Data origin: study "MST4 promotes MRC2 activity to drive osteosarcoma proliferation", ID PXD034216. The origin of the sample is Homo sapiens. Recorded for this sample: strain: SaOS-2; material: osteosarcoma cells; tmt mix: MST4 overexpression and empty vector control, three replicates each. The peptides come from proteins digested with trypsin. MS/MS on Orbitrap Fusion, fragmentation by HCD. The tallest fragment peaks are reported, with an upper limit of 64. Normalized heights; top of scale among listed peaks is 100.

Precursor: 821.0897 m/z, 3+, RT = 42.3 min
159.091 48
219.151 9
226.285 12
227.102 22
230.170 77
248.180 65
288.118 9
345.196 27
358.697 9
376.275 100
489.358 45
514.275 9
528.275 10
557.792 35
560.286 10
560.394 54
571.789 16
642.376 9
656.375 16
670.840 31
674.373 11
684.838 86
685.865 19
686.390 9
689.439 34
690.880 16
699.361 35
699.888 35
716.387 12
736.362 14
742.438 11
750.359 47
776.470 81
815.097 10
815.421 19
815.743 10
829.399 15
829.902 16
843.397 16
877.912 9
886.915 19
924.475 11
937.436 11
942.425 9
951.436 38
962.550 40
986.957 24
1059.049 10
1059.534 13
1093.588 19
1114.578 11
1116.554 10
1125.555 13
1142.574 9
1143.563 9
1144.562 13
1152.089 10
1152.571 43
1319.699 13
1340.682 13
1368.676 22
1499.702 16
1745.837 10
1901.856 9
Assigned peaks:
m/z 376.275: y1
m/z 489.358: y2
m/z 560.394: y3
m/z 689.439: y4
m/z 776.470: y5
m/z 962.550: y6
m/z 1093.588: y7
m/z 345.196: b1
m/z 560.286: b3
m/z 716.387: b4
m/z 358.697: b4++
m/z 528.275: b8++
m/z 1142.574: b9
m/z 571.789: b9++
m/z 1368.676: b11
m/z 684.838: b11++
m/z 1499.702: b12
m/z 750.359: b12++
m/z 843.397: b13++
m/z 886.915: b14++
m/z 1901.856: b15
m/z 951.436: b15++
m/z 986.957: b16++
m/z 699.361: b4-NH3
m/z 924.475: b7-NH3
m/z 1125.555: b9-NH3
m/z 877.912: b14-H2O++
m/z 942.425: b15-H2O++
m/z 1114.578: a9
m/z 1340.682: a11
m/z 815.421: precursor-NH3+++
m/z 227.102: int. PE
m/z 288.118: int. SEA
m/z 159.091: imm. W
m/z 230.170: tag ion
Likeliest peptide: [+229.1629]-DNTRPGANSPEMWSEAIK[+229.1629]
ID confidence: 0.99
Lower-ranked matches: -
Mods: a TMT 6/10/11-plex tag on the N-terminus and a TMT 6/10/11-plex tag on K18 | Chemical formula: C100[13C]8H171N27[15N]2O34S | Error: -0.0 ppm | Intensity explained: 67% | Bond coverage: 12 of 17 | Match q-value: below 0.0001 | Measured neutral mass: 2460.247 Da | Residues the ladder does not order: N2-T3, P5-N8, P10-E11